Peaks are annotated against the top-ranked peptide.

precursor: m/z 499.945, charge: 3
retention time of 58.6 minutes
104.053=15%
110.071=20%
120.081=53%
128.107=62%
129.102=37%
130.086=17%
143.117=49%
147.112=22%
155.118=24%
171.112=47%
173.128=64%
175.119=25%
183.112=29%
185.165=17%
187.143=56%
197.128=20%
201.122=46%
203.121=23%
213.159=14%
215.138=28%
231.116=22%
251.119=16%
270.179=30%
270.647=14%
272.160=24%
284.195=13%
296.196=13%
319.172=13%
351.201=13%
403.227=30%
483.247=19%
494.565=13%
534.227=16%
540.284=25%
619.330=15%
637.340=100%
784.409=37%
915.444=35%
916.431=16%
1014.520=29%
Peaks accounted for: y1 +K at 147.112; y4 +GAQ at 403.227; y5 +H at 540.284; y5^2+ at 270.647; y6 +P at 637.340; y6^2+ at 319.172; y7 +F at 784.409; y8 +M at 915.444; y9 +V at 1014.520; b2 +VT at 201.122; y1-H2O at 129.102; y1-NH3 at 130.086; b2-H2O at 183.112; b3-H2O at 296.196; a2 at 173.128; int LG-CO at 143.117; int LG at 171.112; int IV-CO at 185.165; int TL-CO at 187.143; int TL-H2O at 197.128; int VM-CO at 203.121; int IV at 213.159; int TL at 215.138; int VM at 231.116; int GIV at 270.179; int TLG at 272.160; int LGI at 284.195; imm(M) at 104.053; imm(H) at 110.071; imm(F) at 120.081
Peptide matches:
1. VTLGIVMFPHGAQK, near certain, 99%
Monoisotopic mass: 1496.8174 Da
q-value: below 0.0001
Source protein: DoxX family protein (NITMOv2_0010, A0A0K2G6I5)
Protein's organism: Nitrospira moscoviensis
Observed mass: 1496.813 Da
Order not fixed by the main ion series: V1-T2, L3-I5, G11-Q13

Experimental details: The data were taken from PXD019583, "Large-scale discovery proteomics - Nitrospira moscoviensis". The sample analysed here came from Nitrospira moscoviensis. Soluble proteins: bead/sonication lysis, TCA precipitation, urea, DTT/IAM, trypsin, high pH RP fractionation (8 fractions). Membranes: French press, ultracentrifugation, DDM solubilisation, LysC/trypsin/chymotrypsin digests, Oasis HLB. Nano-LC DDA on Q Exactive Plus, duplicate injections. Recorded for this sample: run type: fraction series; strain: M-1; genome: NZ_CP011801.1; material: cells; medium: NOB mineral salts medium with nitrite; setting: membrane bioreactor, steady state; extract: soluble protein fraction, high pH reversed-phase fractionated; fraction: high pH fraction 8. Peptides were produced with trypsin as the protease.